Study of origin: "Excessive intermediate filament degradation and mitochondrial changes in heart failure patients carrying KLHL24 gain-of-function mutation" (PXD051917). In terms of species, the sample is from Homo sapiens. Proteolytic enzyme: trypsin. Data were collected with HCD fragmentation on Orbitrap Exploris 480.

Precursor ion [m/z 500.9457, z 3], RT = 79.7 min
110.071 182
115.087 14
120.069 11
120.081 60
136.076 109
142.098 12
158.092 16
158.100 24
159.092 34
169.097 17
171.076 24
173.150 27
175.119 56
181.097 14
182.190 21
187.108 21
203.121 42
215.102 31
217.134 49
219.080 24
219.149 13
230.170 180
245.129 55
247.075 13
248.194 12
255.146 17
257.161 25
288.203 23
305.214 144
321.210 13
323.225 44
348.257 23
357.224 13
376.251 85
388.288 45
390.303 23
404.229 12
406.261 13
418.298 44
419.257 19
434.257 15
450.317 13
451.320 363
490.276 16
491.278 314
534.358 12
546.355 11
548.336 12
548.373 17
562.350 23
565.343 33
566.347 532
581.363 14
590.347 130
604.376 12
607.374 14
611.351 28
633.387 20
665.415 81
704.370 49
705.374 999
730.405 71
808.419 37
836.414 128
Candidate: (+304.21)-ADVDMVDK(+304.21)
Posterior probability: 0.99
Also possible: none
Mods: a TMTpro tag on the N-terminus and a TMTpro tag on K8
Matched intensity: 65%
Bond coverage: 7 of 7
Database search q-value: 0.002
Measured neutral mass: 1499.815 Da
Residues whose order the peaks leave open: none
Annotation: 705.374 is b4 | 566.347 is y2 | 451.320 is y1 | 491.278 is b2 | 305.214 is tag ion | 590.347 is b3 | 836.414 is b5 | 376.251 is b1 | 665.415 is y3 | 808.419 is a5 | 215.102 is DV internal | 219.080 is DM-CO internal | 562.350 is a3 | 348.257 is a1 | 187.108 is DV-CO internal | 247.075 is DM internal | 548.336 is y2-H2O